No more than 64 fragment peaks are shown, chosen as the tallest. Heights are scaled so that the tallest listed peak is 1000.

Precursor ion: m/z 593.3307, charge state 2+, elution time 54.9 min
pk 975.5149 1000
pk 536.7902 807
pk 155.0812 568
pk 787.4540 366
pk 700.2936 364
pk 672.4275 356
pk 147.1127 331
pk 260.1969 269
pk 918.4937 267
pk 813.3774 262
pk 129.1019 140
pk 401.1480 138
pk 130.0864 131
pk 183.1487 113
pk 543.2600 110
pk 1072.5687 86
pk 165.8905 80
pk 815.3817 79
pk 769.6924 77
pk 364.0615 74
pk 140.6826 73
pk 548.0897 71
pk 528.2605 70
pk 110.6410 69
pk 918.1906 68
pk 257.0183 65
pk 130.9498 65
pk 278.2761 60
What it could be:
- IPGMDGIEILK 99%
PTMs: none | Chemical formula: C53H92N12O16S | Intensity explained: 78% | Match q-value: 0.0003 | Order not fixed by the main ion series: G6-E8
What each peak is: {"y1-H2O": 129.10, "y1-NH3": 130.09, "y1": 147.11, "int. PG": 155.08, "a2": 183.15, "y2": 260.20, "int. PGMD": 401.15, "y10(2+)": 536.79, "y6": 672.43, "y7": 787.45, "b8": 813.38, "y8": 918.49, "y9": 975.51, "y10": 1072.57}

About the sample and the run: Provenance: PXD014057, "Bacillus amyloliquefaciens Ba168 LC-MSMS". Source species: Bacillus amyloliquefaciens. Proteolysis: trypsin. Acquired on Q Exactive.